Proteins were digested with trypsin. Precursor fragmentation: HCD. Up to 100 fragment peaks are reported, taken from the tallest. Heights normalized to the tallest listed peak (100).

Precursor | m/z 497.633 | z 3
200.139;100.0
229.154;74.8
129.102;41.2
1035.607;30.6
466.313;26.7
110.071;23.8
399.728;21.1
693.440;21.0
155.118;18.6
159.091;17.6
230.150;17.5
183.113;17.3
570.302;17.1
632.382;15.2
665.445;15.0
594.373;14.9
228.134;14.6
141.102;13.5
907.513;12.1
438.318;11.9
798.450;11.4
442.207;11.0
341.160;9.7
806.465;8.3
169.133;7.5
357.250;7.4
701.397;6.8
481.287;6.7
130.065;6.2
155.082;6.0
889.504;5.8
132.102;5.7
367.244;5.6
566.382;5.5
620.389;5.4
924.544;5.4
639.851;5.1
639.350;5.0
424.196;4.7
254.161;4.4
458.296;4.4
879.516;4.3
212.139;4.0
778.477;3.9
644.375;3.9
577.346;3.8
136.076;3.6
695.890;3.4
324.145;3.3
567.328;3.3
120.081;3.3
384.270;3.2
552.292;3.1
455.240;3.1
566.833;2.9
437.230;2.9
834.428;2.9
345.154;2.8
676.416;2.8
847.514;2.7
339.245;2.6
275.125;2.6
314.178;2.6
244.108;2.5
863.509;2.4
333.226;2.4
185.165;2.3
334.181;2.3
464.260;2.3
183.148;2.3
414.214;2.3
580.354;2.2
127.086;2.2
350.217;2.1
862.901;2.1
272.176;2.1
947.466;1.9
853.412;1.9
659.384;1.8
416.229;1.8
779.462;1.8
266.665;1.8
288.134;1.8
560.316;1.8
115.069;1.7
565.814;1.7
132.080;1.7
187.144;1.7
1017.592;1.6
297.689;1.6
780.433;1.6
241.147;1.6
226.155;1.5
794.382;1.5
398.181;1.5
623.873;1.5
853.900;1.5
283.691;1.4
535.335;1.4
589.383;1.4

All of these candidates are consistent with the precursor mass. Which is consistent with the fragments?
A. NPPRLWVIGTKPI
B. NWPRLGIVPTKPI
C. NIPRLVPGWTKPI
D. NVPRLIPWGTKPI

C, i.e. NIPRLVPGWTKPI. The matched b and y ions number 4 for A, 5 for B, 16 for C and 9 for D.

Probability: 99%
Assigned peaks: a2+ 200.139, y2+ 229.154, int(PRLV) 466.313, y7++ 399.728, b6+ 693.440, imm W 159.091, int(TK) 230.150, int(PGWTK) 570.302, y11++ 632.382, a6+ 665.445, b5+ 594.373, b2+ 228.134, y7+ 798.450, int(PGWT) 442.207, int(PGW) 341.160, y3+ 357.250, y6+ 701.397, b4+ 481.287, int(PG) 155.082, y1+ 132.102, int(IPR) 367.244, int(PRLVPG) 620.389, int(PR) 254.161, y4+ 458.296, y8-H2O+ 879.516, int(TK-H2O) 212.139, y5+ 644.375, b5-NH3+ 577.346, int(GWT) 345.154, b6-NH3+ 676.416, b8+ 847.514, y5-NH3++ 314.178, int(GW) 244.108, b4-NH3+ 464.260, int(PG-CO) 127.086, int(WTK) 416.229, int(WT) 288.134, b5++ 297.689, y7-H2O+ 780.433, b4++ 241.147, int(KP) 226.155, y11-NH3++ 623.873